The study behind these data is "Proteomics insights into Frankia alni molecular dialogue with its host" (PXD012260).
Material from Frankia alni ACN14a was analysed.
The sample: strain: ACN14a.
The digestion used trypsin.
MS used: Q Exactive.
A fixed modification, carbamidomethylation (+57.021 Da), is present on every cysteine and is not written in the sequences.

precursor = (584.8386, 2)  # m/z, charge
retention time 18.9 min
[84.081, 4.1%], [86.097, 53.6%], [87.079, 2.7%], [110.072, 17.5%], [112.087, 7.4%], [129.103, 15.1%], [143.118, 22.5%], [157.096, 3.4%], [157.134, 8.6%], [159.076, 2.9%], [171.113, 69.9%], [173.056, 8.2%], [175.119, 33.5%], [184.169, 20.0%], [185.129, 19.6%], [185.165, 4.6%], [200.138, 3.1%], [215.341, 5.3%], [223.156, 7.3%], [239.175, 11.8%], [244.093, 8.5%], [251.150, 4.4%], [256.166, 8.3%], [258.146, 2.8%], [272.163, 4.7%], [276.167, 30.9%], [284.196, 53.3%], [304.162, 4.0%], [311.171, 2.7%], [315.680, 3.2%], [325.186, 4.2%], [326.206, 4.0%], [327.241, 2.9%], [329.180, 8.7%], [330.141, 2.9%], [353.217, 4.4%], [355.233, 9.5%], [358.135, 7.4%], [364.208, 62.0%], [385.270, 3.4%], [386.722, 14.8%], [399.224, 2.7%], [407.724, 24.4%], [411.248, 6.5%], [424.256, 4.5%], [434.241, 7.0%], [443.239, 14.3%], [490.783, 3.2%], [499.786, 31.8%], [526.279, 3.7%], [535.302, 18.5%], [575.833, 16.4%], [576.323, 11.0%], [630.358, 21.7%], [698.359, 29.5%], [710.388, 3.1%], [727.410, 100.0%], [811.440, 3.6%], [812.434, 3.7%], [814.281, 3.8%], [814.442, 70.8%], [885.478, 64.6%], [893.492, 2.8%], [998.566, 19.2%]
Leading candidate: VALASPPKETR
Match probability: 99%
Not ruled out: -
Modified residues: none
Monoisotopic mass: 1167.6612 Da
Matched intensity: 78%
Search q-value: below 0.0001
Source protein: Succinyl-CoA:3-ketoacid-coenzyme A transferase subunit A (Succinyl CoA:3-oxoacid CoA-transferase) (OXCT A) (scoA, Q0RL13)
Species: Frankia alni
Measured neutral mass: 1167.663 Da
Stretches of unproven order: P7-E9
Interpreted peaks: K-NH3 immonium at 84.081; L/I immonium at 86.097; R-NH3 immonium at 112.087; a2+ at 143.118; int. AL-CO at 157.134; int. AS at 159.076; b2+ at 171.113; y1+ at 175.119; int. AL at 185.129; int. ALA at 256.166; int. KE at 258.146; y2+ at 276.167; b3+ at 284.196; y5++ at 315.680; a4+ at 327.241; b4+ at 355.233; y6++ at 364.208; y7++ at 407.724; b5-H2O+ at 424.256; y8-H2O++ at 434.241; y8++ at 443.239; y9-H2O++ at 490.783; y9++ at 499.786; y10++ at 535.302; prec-H2O++ at 575.833; prec-NH3++ at 576.323; y5+ at 630.358; y6-NH3+ at 710.388; y6+ at 727.410; y7+ at 814.442; y8+ at 885.478; y9+ at 998.566